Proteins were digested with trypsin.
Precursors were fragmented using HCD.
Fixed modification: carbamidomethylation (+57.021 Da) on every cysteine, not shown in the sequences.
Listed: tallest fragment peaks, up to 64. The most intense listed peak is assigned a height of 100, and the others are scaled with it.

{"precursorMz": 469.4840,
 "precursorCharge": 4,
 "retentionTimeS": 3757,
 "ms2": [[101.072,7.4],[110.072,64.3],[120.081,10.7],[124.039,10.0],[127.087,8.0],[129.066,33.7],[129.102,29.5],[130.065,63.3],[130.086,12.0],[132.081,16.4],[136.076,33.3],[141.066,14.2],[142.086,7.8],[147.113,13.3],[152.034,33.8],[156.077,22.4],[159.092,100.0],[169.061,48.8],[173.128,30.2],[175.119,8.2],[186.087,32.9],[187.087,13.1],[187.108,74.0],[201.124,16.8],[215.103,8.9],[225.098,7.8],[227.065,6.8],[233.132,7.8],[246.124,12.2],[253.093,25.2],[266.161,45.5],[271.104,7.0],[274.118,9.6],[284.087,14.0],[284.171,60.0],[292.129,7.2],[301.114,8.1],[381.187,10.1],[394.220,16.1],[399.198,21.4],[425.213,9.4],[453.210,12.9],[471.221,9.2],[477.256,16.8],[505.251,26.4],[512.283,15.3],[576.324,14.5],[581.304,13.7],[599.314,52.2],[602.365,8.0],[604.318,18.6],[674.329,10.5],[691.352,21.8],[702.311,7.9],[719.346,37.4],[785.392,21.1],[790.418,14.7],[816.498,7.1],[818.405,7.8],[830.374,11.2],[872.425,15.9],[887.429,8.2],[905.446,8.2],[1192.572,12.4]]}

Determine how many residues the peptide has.
16 amino acid residues.

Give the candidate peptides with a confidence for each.
GQDVGRYQVSWSLDHK - 99%

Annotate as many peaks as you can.
147.113,y1
284.171,y2
399.198,y3
512.283,y4
599.314,y5
785.392,y6
872.425,y7
186.087,b2
301.114,b3
129.102,y1-H2O
130.086,y1-NH3
266.161,y2-H2O
381.187,y3-H2O
581.304,y5-H2O
169.061,b2-NH3
284.087,b3-NH3
453.210,int(SLDH)
505.251,int(GRYQ)
101.072,Imm-Q
110.072,Imm-H
136.076,Imm-Y
159.092,Imm-W

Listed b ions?
b2 and b3.

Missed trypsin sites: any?
The count is 1, after R6.

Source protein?
Translocon-associated protein subunit delta (SSR4, P51571), residues 80 to 95.

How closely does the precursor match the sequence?
Expected m/z 469.4841; deviation -0.1 ppm.